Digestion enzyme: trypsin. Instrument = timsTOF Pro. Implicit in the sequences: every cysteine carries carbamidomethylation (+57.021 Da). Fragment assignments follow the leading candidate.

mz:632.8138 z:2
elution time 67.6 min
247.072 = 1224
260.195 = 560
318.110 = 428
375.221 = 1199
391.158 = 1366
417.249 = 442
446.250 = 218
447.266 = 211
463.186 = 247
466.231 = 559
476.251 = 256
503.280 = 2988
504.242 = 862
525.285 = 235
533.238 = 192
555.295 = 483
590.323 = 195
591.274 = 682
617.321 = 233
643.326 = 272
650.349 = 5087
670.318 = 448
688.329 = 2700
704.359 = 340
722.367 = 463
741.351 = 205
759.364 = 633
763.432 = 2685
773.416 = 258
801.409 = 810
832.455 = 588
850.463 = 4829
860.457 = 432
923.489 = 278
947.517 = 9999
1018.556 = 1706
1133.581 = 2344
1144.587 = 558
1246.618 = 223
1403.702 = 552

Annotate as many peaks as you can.
260.20 -> y2; 375.22 -> y3; 503.28 -> y5; 650.35 -> y6; 763.43 -> y7; 850.46 -> y8; 947.52 -> y9; 1018.56 -> y10; 1133.58 -> y11; 247.07 -> b2; 318.11 -> b3; 832.46 -> y8-H2O; 391.16 -> int. FGAD

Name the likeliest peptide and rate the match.
1. MDAPSLFGADIK, high

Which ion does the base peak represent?
It is y9 at m/z 947.517: the last 9 residues (PSLFGADIK), charge 1+.